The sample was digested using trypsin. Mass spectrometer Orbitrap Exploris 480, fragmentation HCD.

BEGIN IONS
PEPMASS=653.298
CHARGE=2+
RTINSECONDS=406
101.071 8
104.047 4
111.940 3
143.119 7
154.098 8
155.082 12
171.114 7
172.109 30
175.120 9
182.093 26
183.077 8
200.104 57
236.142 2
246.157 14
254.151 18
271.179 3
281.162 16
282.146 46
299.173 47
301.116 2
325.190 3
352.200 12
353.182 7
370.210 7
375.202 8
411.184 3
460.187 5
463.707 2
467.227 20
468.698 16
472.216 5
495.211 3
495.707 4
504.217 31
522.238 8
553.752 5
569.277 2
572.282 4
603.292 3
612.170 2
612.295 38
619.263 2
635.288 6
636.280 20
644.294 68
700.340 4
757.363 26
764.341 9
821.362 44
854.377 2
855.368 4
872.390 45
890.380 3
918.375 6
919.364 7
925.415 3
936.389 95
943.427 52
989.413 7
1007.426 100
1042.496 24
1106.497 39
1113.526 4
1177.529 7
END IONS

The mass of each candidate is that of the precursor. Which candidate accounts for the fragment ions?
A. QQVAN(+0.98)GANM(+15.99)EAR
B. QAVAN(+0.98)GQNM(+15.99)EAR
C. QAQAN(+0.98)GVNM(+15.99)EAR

It is B, QAVAN(+0.98)GQNM(+15.99)EAR.

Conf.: 99%
Peak assignments: y1 175.120, y2 246.157, y3 375.202, y4 522.238, y5 636.280, y6 764.341, y7 821.362, y7++ 411.184, y8 936.389, y8++ 468.698, y9 1007.426, y9++ 504.217, y10 1106.497, y10++ 553.752, y11 1177.529, b2 200.104, b3 299.173, b4 370.210, y5-CH4SO 572.282, y6-CH4SO 700.340, y7-CH4SO 757.363, y8-CH4SO 872.390, y8-H2O 918.375, y8-NH3 919.364, y8-NH3++ 460.187, y9-CH4SO 943.427, y9-H2O 989.413, y9-CH4SO++ 472.216, y9-H2O++ 495.211, y9-NH3++ 495.707, y10-CH4SO 1042.496, b2-H2O 182.093, b2-NH3 183.077, b3-H2O 281.162, b3-NH3 282.146, b4-H2O 352.200, b4-NH3 353.182, b5-H2O 467.227, a1 101.071, a2 172.109, a3 271.179, parent-H2O++ 644.294, AV-CO internal 143.119, AV internal 171.114, N(+0.98)GQ internal 301.116